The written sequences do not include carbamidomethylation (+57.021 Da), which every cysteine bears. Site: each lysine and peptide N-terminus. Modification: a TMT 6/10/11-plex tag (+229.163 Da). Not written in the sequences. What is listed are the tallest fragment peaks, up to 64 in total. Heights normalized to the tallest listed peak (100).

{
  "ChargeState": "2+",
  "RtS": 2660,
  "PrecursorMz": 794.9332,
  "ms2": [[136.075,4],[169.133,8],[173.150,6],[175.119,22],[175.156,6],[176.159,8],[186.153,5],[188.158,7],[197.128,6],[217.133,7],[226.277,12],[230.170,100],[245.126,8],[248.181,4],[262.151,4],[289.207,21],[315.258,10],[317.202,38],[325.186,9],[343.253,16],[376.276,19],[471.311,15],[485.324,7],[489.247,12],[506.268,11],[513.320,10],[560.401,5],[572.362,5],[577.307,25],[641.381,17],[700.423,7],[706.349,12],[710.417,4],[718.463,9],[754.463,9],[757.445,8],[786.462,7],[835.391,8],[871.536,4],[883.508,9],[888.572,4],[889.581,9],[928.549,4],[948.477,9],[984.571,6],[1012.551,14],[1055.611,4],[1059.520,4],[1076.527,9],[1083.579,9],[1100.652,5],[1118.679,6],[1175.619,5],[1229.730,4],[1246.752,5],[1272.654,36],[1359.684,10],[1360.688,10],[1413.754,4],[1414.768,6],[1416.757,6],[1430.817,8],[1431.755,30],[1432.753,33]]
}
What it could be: {"SPVQLEEAPFSR": 0.99}
PTMs: only the fixed ones
Monoisotopic mass: 1587.8460 Da
Explained intensity: 56%
Cleavages seen: 9 of 11
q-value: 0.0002
From protein: Protein phosphatase 1 regulatory subunit 12C (PPP1R12C, Q9BZL4)
Position in protein: 407-418
Species: Homo sapiens
Order taken from the database: P2-V3, P9-F10
Annotated peaks:
* 169.133 = internal PV-CO
* 175.119 = y1
* 197.128 = internal PV
* 230.170 = cleaved tag
* 245.126 = y2-NH3
* 262.151 = y2
* 289.207 = a1
* 317.202 = b1
* 325.186 = internal PVQ
* 485.324 = a3
* 489.247 = y4-NH3
* 506.268 = y4
* 513.320 = b3
* 577.307 = y5
* 641.381 = b4
* 706.349 = y6
* 754.463 = b5
* 835.391 = y7
* 883.508 = b6
* 948.477 = y8
* 1012.551 = b7
* 1059.520 = y9-NH3
* 1076.527 = y9
* 1083.579 = b8
* 1272.654 = y11

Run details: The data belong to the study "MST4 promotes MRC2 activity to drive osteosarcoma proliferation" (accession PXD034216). The sample comes from Homo sapiens. Experimental condition: strain: SaOS-2; material: osteosarcoma cells; tmt mix: MST4 overexpression and empty vector control, three replicates each. Protein digestion was performed with trypsin. Data were collected with HCD fragmentation on Orbitrap Fusion.